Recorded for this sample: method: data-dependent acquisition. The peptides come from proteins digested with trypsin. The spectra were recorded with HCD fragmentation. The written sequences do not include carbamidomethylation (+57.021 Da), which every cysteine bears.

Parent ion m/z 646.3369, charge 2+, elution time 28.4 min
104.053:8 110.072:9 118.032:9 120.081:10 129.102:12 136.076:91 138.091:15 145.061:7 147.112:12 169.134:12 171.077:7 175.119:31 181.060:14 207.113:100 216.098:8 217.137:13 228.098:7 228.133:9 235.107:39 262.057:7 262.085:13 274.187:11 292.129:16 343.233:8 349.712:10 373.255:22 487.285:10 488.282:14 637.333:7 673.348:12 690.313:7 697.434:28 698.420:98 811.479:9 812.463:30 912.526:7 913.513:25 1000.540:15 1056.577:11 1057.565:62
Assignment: AYGSTNPIN[+0.9840]VVR (secure)
Formula: C56H90N16O19 | Error: +1.9 ppm | Cleavages seen: 9 of 11 | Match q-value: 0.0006 | Neutral mass: 1290.659 Da | Residues the ladder does not order: A1-Y2, P7-I8
Peak labels:
104.053 8 unknown
110.072 9 unknown
118.032 9 unknown
120.081 10 unknown
129.102 12 unknown
136.076 91 Imm-Y
138.091 15 unknown
145.061 7 int(GS)
147.112 12 unknown
169.134 12 unknown
171.077 7 unknown
175.119 31 y1+
181.060 14 unknown
207.113 100 a2+
216.098 8 int(TN)
217.137 13 unknown
228.098 7 unknown
228.133 9 unknown
235.107 39 b2+
262.057 7 unknown
262.085 13 unknown
274.187 11 y2+
292.129 16 b3+
343.233 8 unknown
349.712 10 y6++
373.255 22 y3+
487.285 10 unknown
488.282 14 y4+
637.333 7 parent-H2O++
673.348 12 unknown
690.313 7 unknown
697.434 28 unknown
698.420 98 y6+
811.479 9 unknown
812.463 30 y7+
912.526 7 unknown
913.513 25 y8+
1000.540 15 y9+
1056.577 11 unknown
1057.565 62 y10+